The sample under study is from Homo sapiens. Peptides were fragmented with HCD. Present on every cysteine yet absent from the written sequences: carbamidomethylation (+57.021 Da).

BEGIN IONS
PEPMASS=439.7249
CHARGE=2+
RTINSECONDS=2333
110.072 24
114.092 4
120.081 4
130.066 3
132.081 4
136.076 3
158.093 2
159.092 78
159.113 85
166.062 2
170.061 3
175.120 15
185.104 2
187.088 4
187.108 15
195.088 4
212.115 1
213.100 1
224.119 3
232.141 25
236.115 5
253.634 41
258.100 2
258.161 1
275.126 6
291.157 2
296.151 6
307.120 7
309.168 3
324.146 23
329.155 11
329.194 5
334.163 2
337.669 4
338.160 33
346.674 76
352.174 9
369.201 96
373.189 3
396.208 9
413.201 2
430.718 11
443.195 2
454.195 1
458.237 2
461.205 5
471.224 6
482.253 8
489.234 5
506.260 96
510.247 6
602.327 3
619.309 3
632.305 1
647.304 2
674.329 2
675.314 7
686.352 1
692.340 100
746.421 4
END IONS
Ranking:
1) SVWHHGR 99%
Modifications: none
Formula: C39H55N15O9
Precursor error: +5.1 ppm
Intensity explained: 89%
Protein's organism: Homo sapiens
Precursor neutral mass: 877.435 Da
Residues the ladder does not order: none
Fragment assignments:
110.072,Imm-H
158.093,y1-NH3
159.092,Imm-W
159.113,a2
175.120,y1
187.108,b2
195.088,int. HG
232.141,y2
253.634,y4²⁺
275.126,int. HH
296.151,int. WH-CO
324.146,int. WH
338.160,y5-NH3²⁺
346.674,y5²⁺
352.174,y3-NH3
369.201,y3
373.189,b3
396.208,y6²⁺
430.718,parent-H2O²⁺
461.205,int. WHH
482.253,a4
489.234,y4-NH3
506.260,y4
510.247,b4
619.309,a5
647.304,b5
675.314,y5-NH3
692.340,y5